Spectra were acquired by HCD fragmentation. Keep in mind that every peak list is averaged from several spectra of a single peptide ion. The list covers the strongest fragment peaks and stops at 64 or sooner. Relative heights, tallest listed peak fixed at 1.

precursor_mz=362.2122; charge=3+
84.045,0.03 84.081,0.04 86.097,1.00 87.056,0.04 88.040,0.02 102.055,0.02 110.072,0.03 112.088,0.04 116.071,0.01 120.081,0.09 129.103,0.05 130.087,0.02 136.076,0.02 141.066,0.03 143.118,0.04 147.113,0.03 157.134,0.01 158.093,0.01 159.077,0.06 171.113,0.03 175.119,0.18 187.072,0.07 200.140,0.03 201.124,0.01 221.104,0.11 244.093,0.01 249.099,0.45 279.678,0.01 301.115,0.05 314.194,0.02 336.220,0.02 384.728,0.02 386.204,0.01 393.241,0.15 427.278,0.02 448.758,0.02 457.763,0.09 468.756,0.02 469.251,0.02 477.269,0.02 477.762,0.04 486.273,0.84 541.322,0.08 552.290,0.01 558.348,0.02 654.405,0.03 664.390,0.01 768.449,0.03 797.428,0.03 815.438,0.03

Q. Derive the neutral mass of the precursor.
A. A neutral mass of 1083.615 Da follows from (m/z − 1.00728) × 3.

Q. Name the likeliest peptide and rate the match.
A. {"IGENINIRR": "very high, 99%"}

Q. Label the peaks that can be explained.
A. imm E-H2O (84.045); imm L/I (86.097); imm N (87.056); imm E (102.055); imm R-NH3 (112.088); a2 (143.118); y1-NH3 (158.093); int(GE-CO) (159.077); b2 (171.113); y1 (175.119); int(GE) (187.072); int(EN) (244.093); y4++ (279.678); int(GEN) (301.115); y2-NH3 (314.194); y5++ (336.220); y6-NH3++ (384.728); y6++ (393.241); y3-NH3 (427.278); y7-H2O++ (448.758); y7++ (457.763); y8-H2O++ (477.269); y8-NH3++ (477.762); y8++ (486.273); y4-NH3 (541.322); y4 (558.348); y5-NH3 (654.405); y6-NH3 (768.449)

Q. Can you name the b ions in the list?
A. b2.